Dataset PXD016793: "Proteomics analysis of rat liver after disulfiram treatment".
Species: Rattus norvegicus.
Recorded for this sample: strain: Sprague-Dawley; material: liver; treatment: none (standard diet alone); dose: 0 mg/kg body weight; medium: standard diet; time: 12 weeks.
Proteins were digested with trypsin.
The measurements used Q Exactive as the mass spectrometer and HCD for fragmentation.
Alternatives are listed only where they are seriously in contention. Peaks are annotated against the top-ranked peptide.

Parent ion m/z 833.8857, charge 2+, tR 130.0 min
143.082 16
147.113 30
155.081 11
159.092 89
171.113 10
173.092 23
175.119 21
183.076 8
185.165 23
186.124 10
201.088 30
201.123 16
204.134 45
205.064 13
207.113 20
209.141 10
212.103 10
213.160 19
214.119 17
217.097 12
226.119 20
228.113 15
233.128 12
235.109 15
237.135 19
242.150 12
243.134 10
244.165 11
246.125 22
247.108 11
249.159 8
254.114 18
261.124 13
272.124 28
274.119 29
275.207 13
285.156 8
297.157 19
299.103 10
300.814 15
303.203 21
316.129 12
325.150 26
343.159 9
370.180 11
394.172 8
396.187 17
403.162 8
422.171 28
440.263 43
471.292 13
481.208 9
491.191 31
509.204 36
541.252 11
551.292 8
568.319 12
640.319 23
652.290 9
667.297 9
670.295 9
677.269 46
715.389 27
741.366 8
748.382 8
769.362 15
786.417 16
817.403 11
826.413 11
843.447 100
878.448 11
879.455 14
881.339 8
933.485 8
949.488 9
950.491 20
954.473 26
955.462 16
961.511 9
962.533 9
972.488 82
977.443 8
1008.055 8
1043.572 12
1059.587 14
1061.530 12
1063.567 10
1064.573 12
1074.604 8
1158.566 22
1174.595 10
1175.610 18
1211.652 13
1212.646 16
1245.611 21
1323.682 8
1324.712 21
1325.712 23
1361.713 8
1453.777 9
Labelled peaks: [(147.113, "y1"), (159.092, "immonium W"), (186.124, "y2-H2O"), (204.134, "y2"), (207.113, "internal-FS-CO"), (209.141, "internal-HV-CO"), (217.097, "internal-FS-H2O"), (235.109, "internal-FS"), (237.135, "internal-HV"), (246.125, "internal-SW-CO"), (247.108, "a2"), (274.119, "internal-SW"), (303.203, "y3"), (316.129, "internal-WE"), (394.172, "a3"), (403.162, "internal-SWE"), (422.171, "b3"), (440.263, "y4"), (481.208, "a4"), (491.191, "b4-H2O"), (509.204, "b4"), (551.292, "y5-NH3"), (568.319, "y5"), (677.269, "b5-H2O"), (715.389, "y6"), (769.362, "y13-H2O(2+)"), (786.417, "y7"), (826.413, "y8-NH3"), (843.447, "y8"), (881.339, "b7"), (954.473, "y9-H2O"), (955.462, "y9-NH3"), (972.488, "y9"), (1158.566, "y10"), (1245.611, "y11")]
Top hit: (pyro)-EYFSWEGAFQHVGK
Confidence: more likely than not, 75%
Neutral mass: 1665.757 Da